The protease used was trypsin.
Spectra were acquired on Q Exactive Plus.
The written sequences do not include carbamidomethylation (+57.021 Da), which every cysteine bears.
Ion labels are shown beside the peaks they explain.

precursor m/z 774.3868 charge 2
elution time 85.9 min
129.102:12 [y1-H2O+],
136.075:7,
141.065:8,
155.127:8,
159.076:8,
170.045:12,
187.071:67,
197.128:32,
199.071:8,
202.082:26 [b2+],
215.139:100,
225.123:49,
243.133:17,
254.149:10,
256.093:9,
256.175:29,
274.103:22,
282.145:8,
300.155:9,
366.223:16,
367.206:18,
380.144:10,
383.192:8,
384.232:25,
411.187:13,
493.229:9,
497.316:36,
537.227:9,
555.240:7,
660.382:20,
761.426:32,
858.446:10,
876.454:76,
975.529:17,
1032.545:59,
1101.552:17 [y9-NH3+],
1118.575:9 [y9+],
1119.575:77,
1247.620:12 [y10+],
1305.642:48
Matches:
  SNVEQNMIEDLKK: good, 90%
Modifications: none | Chemical formula: C64H110N18O24S | Error: -4.6 ppm | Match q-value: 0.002 | Protein match: Tryptophan-rich protein (PBANKA_0623300, A0A509AJW4) | Observed mass: 1546.759 Da | Residues the ladder does not order: S1-N2, Q5-K13